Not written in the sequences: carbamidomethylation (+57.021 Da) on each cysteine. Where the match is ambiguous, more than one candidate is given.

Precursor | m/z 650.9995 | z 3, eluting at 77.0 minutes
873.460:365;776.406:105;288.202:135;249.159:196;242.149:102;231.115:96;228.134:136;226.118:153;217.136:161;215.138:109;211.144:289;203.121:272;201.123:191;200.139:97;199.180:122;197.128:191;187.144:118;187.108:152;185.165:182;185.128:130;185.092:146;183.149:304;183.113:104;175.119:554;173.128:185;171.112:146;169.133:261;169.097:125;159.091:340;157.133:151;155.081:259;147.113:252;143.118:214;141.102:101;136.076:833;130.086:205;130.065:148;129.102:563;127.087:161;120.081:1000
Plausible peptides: {"HVIAGWEEGVPGMSVGGIR": "toss-up, 60%"}
Neutral mass: 1949.977 Da
Matched peaks:
- 175.119: y1
- 873.460: y9
- 159.091: W immonium
- 288.202: y2
- 776.406: y8

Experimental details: Conditions of this sample: organism: wastewater treatment plant microbial community; extract: total protein, tryptic peptides. The protein sample was treated with trypsin for digestion. Setup: Q Exactive Plus, HCD.